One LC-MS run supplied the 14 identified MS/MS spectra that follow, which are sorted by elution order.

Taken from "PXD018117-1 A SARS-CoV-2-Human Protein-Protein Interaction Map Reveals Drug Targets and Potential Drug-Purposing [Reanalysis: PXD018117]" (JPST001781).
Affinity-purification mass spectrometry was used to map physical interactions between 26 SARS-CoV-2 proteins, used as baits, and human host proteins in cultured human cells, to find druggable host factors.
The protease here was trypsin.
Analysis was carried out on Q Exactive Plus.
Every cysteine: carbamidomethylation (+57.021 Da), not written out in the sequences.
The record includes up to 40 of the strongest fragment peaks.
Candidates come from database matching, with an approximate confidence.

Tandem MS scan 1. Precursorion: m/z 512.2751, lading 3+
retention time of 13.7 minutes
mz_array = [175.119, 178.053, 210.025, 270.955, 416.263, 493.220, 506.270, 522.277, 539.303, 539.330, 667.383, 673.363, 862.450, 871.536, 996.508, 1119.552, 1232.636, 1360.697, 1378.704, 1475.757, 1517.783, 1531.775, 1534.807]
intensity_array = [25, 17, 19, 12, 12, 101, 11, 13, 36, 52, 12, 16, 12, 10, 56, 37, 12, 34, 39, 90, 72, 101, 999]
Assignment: RPREPPEQELQR
Probability correct: 99%
Identified fragments:
175.119	y1
416.263	y3
673.363	y5
996.508	y8
1378.704	y11
539.303	b4
862.450	b7
1119.552	b9
1232.636	b10
1360.697	b11
522.277	b4-NH3
506.270	precursor-H2O^3
1534.807	precursor

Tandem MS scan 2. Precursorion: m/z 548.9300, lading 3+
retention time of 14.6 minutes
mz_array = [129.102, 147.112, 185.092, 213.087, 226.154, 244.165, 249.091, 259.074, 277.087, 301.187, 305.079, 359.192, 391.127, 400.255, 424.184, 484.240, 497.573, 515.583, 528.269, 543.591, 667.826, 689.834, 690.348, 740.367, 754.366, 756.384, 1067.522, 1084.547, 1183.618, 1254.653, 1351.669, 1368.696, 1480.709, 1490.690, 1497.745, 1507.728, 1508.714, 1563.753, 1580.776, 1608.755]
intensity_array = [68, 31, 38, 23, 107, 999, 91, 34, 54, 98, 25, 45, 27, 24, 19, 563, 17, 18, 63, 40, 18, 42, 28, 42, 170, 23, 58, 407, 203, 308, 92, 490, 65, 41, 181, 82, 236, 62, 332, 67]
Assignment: M[+15.9949]ENAVGRDQNNVGPK
Probability correct: 99%
Identified fragments:
147.112	y1
244.165	y2
301.187	y3
400.255	y4
1084.547	y10
1183.618	y11
1254.653	y12
1368.696	y13
1497.745	y14
277.087	b2
391.127	b3
129.102	y1-H2O
226.154	y2-H2O
1067.522	y10-NH3
1351.669	y13-NH3
1480.709	y14-NH3
740.367	y14-H2O^2
213.087	b2-CH4SO
259.074	b2-H2O
249.091	a2

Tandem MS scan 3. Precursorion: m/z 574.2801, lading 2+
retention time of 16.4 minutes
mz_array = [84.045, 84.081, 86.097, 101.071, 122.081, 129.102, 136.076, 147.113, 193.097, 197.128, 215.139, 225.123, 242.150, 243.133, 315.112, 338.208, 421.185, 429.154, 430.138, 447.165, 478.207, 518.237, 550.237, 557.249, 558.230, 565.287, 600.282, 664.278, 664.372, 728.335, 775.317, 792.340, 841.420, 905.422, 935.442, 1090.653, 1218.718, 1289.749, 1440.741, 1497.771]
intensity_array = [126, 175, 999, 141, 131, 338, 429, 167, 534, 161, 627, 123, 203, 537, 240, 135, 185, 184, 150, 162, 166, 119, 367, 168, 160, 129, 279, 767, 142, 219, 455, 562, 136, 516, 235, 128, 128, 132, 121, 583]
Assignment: ELLQNGM[+15.9949]NGR
Probability correct: 90%
Identified fragments:
550.237	y5
664.278	y6
792.340	y7
905.422	y8
243.133	b2
600.282	y6-CH4SO
728.335	y7-CH4SO
775.317	y7-NH3
841.420	y8-CH4SO
225.123	b2-H2O
338.208	b3-H2O
215.139	a2
242.150	int. LQ
447.165	int. QNGM[+15.9949]
84.045	E-H2O immonium
86.097	L/I immonium
101.071	Q immonium

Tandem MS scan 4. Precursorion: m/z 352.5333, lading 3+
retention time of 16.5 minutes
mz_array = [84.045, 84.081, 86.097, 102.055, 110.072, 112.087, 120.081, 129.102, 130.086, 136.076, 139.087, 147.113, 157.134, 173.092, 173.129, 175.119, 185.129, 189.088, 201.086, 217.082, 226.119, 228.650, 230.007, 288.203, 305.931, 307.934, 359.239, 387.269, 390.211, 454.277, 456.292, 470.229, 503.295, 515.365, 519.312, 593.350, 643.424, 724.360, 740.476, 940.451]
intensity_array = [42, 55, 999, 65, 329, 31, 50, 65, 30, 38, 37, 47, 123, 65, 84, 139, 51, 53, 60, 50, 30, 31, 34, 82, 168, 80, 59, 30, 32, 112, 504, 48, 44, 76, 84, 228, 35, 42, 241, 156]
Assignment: AEDPQKLVR
Probability correct: 99%
Identified fragments:
175.119	y1
387.269	y3
515.365	y4
643.424	y5
740.476	y6
201.086	b2
173.092	a2
84.045	E-H2O immonium
84.081	K-NH3 immonium
86.097	L/I immonium
102.055	E immonium
112.087	R-NH3 immonium

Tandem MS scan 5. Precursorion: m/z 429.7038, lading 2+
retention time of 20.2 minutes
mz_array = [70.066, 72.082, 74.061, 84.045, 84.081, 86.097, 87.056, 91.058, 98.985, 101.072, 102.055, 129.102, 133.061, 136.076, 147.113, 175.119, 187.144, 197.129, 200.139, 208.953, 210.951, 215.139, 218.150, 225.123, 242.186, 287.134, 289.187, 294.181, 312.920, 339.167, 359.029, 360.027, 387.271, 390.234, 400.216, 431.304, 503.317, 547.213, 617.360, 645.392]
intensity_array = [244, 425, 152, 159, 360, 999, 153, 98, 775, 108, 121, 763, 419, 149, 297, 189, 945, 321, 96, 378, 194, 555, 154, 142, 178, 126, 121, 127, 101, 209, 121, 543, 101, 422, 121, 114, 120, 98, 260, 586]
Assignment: QSAYDFK
Probability correct: 90%
Identified fragments:
147.113	y1
294.181	y2
287.134	b3
129.102	y1-H2O
547.213	b5-H2O
101.072	a1
84.045	Q-NH3 immonium
84.081	K-NH3 immonium
136.076	Y immonium

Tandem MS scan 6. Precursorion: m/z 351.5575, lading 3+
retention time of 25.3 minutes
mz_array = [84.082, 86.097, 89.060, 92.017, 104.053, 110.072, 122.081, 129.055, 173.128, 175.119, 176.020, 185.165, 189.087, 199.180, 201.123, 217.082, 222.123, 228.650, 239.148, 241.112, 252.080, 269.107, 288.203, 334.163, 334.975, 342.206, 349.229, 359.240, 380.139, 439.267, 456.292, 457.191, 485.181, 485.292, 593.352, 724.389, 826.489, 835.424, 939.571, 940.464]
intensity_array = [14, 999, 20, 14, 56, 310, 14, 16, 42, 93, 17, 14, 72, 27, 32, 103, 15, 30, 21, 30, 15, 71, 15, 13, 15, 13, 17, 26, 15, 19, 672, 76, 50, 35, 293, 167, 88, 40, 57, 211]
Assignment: ILEVLPGRR
Probability correct: 98%
Identified fragments:
175.119	y1
485.292	y4
349.229	y6^2
826.489	y7
939.571	y8
199.180	a2
86.097	L/I immonium

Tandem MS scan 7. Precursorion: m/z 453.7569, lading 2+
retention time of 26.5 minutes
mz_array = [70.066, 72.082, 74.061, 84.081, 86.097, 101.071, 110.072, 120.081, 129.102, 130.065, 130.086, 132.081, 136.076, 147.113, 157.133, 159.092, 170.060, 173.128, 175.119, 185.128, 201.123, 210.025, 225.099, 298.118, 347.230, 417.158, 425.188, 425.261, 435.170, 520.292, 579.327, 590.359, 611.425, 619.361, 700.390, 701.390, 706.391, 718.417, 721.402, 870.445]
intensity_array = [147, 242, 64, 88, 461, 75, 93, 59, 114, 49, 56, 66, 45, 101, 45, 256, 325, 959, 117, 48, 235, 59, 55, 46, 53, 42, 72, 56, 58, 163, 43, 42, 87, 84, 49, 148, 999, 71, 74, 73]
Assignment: TVSVTMIR
Probability correct: 98%
Identified fragments:
175.119	y1
520.292	y4
619.361	y5
706.391	y6
201.123	b2
74.061	a1
173.128	a2
72.082	V immonium
86.097	L/I immonium

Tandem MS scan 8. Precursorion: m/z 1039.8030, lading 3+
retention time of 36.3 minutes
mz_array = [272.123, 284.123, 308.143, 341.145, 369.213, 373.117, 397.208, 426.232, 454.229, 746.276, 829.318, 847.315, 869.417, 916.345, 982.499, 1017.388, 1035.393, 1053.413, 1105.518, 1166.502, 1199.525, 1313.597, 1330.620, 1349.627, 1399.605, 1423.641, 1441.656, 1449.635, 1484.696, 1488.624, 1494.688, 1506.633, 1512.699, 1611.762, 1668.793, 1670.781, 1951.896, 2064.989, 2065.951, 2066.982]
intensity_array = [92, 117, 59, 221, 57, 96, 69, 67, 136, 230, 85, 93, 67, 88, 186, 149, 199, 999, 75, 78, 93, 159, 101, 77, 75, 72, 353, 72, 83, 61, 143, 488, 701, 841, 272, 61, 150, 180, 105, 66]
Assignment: YTELPHGAISEDQAVGPADIPCDSTGQTST
Probability correct: 90%
Identified fragments:
308.143	y3
1053.413	y10
1166.502	y11
1449.635	y14
1506.633	y15
869.417	b8
982.499	b9
1313.597	b12
1441.656	b13
1512.699	b14
1611.762	b15
1668.793	b16
1951.896	b19
2064.989	b20
1035.393	y10-H2O
1488.624	y15-H2O
1423.641	b13-H2O
1494.688	b14-H2O
1484.696	a14
284.123	int. PAD
341.145	int. GPAD
373.117	int. PCD
397.208	int. PADI

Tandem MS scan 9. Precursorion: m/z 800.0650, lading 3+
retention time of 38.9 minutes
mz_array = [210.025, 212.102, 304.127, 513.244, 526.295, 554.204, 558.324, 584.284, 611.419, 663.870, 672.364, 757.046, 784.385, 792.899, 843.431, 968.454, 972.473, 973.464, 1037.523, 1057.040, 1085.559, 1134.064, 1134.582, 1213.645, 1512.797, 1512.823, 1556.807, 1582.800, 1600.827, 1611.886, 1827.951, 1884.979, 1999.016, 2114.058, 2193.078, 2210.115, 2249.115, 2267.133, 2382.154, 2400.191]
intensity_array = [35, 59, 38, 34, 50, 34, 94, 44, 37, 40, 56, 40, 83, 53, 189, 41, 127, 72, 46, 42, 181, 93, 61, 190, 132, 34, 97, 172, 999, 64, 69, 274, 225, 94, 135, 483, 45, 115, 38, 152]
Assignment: MGPNNGSEVWLKLEGNNPAGSVK
Probability correct: 99%
Identified fragments:
558.324	y6
672.364	y7
843.431	y9
972.473	y10
1085.559	y11
1213.645	y12
663.870	y13^2
1512.823	y14
1611.886	y15
1827.951	y17
1884.979	y18
1999.016	y19
1057.040	y20^2
2210.115	y21
2267.133	y22
1134.064	y22^2
2193.078	y21-NH3
2249.115	y22-H2O
554.204	b6-NH3
212.102	int. PN

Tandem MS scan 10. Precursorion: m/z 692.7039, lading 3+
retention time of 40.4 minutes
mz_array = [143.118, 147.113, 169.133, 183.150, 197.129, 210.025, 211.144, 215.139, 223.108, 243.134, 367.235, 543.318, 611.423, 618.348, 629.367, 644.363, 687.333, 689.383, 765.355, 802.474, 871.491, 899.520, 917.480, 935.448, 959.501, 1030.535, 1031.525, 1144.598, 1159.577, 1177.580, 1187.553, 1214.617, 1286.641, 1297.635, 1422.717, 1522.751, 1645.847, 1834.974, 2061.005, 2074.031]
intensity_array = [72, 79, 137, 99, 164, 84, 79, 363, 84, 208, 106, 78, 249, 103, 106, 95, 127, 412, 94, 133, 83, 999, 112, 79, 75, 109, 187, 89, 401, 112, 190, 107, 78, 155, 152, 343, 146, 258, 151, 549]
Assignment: ELAVQIHADAEPLAEATGLK
Probability correct: 90%
Identified fragments:
147.113	y1
618.348	y6
689.383	y7
802.474	y8
899.520	y9
1214.617	y12
1422.717	y14
917.480	y18^2
243.134	b2
1177.580	b11
1645.847	y16-H2O
959.501	b9-H2O
1030.535	b10-H2O
1031.525	b10-NH3
1159.577	b11-H2O
215.139	a2
183.150	int. PL-CO
211.144	int. PL

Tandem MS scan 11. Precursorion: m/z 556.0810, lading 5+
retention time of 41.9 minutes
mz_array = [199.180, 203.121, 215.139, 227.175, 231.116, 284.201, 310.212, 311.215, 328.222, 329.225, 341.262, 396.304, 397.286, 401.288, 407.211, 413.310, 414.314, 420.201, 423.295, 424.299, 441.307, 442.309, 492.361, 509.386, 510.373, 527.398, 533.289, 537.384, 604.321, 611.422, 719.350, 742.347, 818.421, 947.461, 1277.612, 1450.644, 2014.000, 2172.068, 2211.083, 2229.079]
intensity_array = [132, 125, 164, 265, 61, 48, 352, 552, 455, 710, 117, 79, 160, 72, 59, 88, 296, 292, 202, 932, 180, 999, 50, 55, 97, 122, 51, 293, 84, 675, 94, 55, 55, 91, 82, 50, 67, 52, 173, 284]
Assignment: VMGFIGGTSDRPAPISDKEVDAIMNR
Probability correct: 90%
Identified fragments:
420.201	y3
533.289	y4
604.321	y5
719.350	y6
818.421	y7
947.461	y8
1277.612	y11
2014.000	y18
2172.068	y20
2229.079	y21
231.116	b2
2211.083	y21-H2O
203.121	a2

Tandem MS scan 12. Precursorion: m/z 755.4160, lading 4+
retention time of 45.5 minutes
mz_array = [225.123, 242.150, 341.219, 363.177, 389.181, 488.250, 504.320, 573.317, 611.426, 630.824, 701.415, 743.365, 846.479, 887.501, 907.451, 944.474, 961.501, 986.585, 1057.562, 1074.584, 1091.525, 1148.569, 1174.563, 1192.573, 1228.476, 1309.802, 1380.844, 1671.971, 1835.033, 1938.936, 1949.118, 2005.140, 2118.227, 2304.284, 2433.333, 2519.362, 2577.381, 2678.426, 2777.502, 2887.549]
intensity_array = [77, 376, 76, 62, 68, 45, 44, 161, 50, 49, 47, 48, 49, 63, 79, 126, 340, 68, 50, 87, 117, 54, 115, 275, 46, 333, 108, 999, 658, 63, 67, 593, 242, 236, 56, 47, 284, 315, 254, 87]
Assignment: IQVTGSEGELGIYPGHAPLLTAIKPGMIR
Probability correct: 99%
Identified fragments:
573.317	y5
701.415	y6
986.585	y9
1309.802	y12
1380.844	y13
1671.971	y16
1835.033	y17
2005.140	y19
2118.227	y20
2304.284	y22
2433.333	y23
2577.381	y25
2678.426	y26
2777.502	y27
242.150	b2
341.219	b3
2887.549	y28-H2O
225.123	b2-NH3
363.177	int. PGHA

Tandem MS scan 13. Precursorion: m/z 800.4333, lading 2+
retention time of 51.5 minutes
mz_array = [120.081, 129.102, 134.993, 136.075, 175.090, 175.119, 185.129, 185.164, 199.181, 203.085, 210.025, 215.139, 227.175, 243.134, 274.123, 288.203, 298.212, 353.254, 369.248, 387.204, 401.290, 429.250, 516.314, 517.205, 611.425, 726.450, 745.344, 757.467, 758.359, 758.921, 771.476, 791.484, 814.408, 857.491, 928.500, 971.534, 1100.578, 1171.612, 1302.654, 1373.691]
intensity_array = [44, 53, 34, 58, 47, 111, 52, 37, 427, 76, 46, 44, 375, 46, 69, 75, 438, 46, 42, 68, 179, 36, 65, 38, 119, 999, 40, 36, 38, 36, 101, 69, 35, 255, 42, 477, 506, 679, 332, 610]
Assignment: LIAMAENMPIDILR
Probability correct: 99%
Identified fragments:
175.119	y1
288.203	y2
401.290	y3
516.314	y4
726.450	y6
857.491	y7
971.534	y8
1100.578	y9
1171.612	y10
1302.654	y11
1373.691	y12
227.175	b2
298.212	b3
429.250	b4
199.181	a2
175.090	int. AM-CO
185.129	int. IA
203.085	int. AM
274.123	int. AMA
387.204	int. IAMA

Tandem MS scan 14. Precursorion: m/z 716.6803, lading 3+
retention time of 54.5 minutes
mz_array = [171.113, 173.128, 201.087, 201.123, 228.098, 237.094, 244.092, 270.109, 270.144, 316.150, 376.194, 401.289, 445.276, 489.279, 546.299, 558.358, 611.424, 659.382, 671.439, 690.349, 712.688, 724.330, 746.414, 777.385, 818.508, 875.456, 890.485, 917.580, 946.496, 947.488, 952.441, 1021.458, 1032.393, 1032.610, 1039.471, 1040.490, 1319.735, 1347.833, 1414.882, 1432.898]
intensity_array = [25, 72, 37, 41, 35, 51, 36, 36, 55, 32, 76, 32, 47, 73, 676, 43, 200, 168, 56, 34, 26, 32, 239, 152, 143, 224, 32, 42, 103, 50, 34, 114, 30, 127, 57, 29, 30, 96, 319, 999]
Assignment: VAYFNELDSYAESLGLNSR
Probability correct: 99%
Identified fragments:
376.194	y3
489.279	y4
546.299	y5
659.382	y6
746.414	y7
875.456	y8
946.496	y9
171.113	b2
724.330	b6
952.441	b8
1039.471	b9
1021.458	b9-H2O
173.128	int. SL-CO
201.087	int. AE
201.123	int. SL
244.092	int. NE
316.150	int. LDS